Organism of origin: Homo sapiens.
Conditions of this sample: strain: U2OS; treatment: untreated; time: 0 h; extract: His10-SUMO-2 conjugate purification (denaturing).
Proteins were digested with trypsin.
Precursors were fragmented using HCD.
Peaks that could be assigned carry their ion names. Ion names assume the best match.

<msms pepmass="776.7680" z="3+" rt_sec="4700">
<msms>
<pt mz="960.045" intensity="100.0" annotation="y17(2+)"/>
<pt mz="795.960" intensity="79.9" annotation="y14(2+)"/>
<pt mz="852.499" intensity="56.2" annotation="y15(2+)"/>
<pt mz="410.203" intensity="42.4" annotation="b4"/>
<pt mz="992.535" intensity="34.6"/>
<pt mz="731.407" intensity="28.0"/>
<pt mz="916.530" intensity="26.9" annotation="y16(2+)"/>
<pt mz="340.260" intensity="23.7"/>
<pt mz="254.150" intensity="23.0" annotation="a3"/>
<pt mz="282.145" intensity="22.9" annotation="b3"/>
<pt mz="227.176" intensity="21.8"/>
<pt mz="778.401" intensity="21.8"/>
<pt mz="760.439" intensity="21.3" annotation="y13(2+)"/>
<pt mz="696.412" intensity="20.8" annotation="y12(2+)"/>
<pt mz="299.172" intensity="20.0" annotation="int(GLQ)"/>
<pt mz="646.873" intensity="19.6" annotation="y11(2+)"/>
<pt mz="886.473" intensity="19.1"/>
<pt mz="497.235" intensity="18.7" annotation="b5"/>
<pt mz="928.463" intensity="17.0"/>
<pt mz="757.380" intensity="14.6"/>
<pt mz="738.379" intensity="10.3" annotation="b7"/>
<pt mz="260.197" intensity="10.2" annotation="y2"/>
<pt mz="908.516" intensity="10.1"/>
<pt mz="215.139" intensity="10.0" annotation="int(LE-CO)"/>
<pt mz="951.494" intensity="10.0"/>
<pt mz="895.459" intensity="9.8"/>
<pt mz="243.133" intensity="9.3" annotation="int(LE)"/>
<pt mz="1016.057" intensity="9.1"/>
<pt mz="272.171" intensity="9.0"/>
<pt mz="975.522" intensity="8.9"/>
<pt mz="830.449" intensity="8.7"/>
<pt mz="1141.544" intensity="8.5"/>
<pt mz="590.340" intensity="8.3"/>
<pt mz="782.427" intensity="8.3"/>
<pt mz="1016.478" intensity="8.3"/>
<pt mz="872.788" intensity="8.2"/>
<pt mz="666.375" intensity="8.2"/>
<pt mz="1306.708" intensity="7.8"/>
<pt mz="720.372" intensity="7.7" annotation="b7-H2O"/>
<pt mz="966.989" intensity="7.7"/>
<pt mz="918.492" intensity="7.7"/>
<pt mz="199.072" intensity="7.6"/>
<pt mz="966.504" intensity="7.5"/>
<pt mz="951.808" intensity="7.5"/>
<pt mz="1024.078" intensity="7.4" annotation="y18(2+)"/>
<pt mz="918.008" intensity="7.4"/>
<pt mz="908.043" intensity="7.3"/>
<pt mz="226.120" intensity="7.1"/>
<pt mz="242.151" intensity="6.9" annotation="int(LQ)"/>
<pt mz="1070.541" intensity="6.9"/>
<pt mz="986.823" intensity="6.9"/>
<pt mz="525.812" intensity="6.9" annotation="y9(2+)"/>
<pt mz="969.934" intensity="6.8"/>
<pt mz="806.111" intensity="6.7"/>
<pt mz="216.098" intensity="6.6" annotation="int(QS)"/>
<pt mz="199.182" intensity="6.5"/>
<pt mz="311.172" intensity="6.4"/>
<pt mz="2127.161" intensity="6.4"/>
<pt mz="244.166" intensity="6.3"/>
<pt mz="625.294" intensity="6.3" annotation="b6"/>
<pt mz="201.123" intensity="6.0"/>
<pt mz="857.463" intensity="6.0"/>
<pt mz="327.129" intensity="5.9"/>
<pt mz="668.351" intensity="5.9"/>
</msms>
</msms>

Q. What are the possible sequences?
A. {"[Gln->pyro-Glu]-QGLQSQIAQVLEGRQQLAHLK": "confident"}

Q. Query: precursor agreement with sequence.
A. The m/z calculates to 776.7643, so the error is +4.8 ppm.

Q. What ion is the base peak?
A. The m/z 960.045 peak is y17(2+), meaning the last 17 residues (SQIAQVLEGRQQLAHLK), charge 2+.